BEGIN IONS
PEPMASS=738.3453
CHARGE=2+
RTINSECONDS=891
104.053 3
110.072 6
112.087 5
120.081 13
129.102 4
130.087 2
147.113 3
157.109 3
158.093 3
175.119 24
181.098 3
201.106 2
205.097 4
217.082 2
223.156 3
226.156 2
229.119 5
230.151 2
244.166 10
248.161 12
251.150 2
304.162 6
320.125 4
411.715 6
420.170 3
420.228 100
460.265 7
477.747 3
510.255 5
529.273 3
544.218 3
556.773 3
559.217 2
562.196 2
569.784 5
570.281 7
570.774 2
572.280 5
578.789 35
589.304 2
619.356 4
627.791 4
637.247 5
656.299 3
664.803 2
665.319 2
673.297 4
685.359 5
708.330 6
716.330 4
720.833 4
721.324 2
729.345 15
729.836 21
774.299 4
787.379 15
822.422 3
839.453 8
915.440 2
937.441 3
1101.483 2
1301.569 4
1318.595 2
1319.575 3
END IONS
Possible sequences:
1. FGDTTDHIERER 0.99
Mods: none; Molecular formula: C61H94N20O23; Theoretical neutral mass: 1474.6801 Da; Error: -2.7 ppm; Cleavages seen: 10 of 11; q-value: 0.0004; Species: Salmo salar; Neutral mass: 1474.676 Da
Annotated peaks:
420.228  y6++
578.789  y9++
175.119  y1+
729.836  prec-NH3++
729.345  prec-H2O++
120.081  imm F
839.453  y6+
570.281  y9-NH3++
460.265  y3+
110.072  imm H
411.715  y6-NH3++
304.162  y2+
572.280  y4-NH3+
112.087  imm R-NH3
685.359  y5-NH3+
569.784  y9-H2O++
637.247  b6+
205.097  b2+
320.125  b3+
1301.569  b11+
627.791  y10-NH3++
774.299  b7+
937.441  y7-NH3+
223.156  int. HI-CO
822.422  y6-NH3+
656.299  y11-NH3++
157.109  y1-H2O+
158.093  y1-NH3+
477.747  y7++
251.150  int. HI
664.803  y11++
217.082  int. DT
589.304  y4+

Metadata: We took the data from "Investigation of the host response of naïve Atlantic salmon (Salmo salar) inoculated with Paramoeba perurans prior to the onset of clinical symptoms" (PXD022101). The material is from Salmo salar. Experimental condition: material: blood serum. The protein sample was treated with trypsin for digestion. Setup: Q Exactive, HCD.